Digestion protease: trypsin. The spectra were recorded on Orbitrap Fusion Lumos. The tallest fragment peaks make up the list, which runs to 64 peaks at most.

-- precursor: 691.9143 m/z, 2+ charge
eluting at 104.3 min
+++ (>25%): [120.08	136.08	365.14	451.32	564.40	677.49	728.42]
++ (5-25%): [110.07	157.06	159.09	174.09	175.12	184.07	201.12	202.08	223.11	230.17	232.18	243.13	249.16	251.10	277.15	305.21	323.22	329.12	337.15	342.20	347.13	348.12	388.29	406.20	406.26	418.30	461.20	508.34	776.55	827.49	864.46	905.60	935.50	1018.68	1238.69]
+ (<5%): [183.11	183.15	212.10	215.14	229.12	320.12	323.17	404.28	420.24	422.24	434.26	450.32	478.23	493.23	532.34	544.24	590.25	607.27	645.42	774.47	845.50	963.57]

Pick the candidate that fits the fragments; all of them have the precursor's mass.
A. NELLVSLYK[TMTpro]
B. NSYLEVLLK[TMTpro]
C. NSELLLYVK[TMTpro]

Option B: NSYLEVLLK[TMTpro]. For the b and y ions, the match counts are 1 for A, 10 for B and 2 for C.

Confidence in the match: firm
Explained peaks: immonium Y at 136.08, a2+ at 174.09, b2-H2O+ at 184.07, int EV-CO at 201.12, b2+ at 202.08, int LE-CO at 215.14, int SY-CO at 223.11, int EV at 229.12, int LE at 243.13, int YL-CO at 249.16, int SY at 251.10, int YL at 277.15, tag ion at 305.21, a3+ at 337.15, int LEV at 342.20, b3-H2O+ at 347.13, b3-NH3+ at 348.12, b3+ at 365.14, int YLE at 406.20, y1+ at 451.32, b4-NH3+ at 461.20, b4+ at 478.23, int SYLE at 493.23, y2+ at 564.40, b5-NH3+ at 590.25, b5+ at 607.27, y3+ at 677.49, y4+ at 776.55, y5+ at 905.60, y6+ at 1018.68